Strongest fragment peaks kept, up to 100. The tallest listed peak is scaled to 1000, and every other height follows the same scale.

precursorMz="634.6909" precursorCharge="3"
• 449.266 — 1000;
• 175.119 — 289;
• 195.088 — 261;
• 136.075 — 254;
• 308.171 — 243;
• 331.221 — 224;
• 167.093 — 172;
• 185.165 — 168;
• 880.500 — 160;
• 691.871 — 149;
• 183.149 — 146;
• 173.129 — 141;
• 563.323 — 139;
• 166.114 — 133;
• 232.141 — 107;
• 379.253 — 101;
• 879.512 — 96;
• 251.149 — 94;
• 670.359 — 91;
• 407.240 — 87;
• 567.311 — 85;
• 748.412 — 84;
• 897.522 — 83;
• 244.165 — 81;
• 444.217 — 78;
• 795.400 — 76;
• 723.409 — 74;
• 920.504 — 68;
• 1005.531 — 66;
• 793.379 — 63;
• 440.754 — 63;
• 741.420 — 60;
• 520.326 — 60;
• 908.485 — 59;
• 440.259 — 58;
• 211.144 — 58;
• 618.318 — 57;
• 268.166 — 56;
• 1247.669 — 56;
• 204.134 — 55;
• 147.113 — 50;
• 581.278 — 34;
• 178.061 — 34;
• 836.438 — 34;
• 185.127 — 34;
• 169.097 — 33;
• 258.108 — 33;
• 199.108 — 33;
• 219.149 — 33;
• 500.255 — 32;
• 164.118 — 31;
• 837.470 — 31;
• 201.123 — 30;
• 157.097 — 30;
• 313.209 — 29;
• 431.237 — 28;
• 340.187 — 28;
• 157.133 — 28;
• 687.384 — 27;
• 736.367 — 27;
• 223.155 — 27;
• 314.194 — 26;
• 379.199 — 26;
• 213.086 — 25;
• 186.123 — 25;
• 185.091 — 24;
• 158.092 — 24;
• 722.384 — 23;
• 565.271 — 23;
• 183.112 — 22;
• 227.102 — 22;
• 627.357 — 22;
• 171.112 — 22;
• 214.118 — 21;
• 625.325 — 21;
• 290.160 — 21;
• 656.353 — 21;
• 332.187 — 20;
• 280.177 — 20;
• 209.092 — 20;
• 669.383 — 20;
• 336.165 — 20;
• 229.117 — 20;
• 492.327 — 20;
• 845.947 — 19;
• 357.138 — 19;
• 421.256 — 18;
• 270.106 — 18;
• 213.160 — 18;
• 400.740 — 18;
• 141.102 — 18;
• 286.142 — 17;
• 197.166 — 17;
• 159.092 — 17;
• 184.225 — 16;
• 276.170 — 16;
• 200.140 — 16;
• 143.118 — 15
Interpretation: VIGHLAADLDPLGLADRR [low, 50%]; VIGHLAADLDPLGIADRR [low, 50%]
Peak identities, taking the likeliest candidate:
mz,ion
449.266,y(8) 2+
175.119,y(1)
195.088,int. GH
308.171,int. IGH
331.221,y(2)
167.093,int. GH-CO
185.165,a(2)
880.500,y(8)-NH3
691.871,y(13) 2+
183.149,int. PL-CO
563.323,y(10) 2+
166.114,y(2) 2+
879.512,y(8)-H2O
251.149,int. HL
670.359,y(6)-NH3
407.240,b(4)
567.311,int. PLGLAD
748.412,y(14) 2+
897.522,y(8)
1005.531,b(10)
440.754,y(8)-NH3 2+
520.326,b(5)
440.259,y(8)-H2O 2+
211.144,int. PL
268.166,int. PLG
185.127,int. LA
258.108,int. AAD
500.255,y(4)-NH3
201.123,int. DL-CO
313.209,y(2)-H2O
157.133,int. LA-CO
687.384,y(6)
223.155,int. HL-CO
314.194,y(2)-NH3
213.086,int. DP
185.091,int. DP-CO
158.092,y(1)-NH3
171.112,int. IG
656.353,y(12) 2+
669.383,y(6)-H2O
229.117,int. DL
492.327,a(5)
421.256,int. IGHL
213.160,b(2)
400.740,y(7) 2+
143.118,int. IG-CO

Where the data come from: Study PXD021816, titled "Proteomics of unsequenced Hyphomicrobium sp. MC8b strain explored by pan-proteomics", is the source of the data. The specimen is from Hyphomicrobium sp. MC8b. Conditions of this sample: strain: MC8b; material: cells; medium: mineral minimal medium; time: exponential phase; genome: PRJEB40967. enzyme=trypsin. Instrument of acquisition: Q Exactive HF.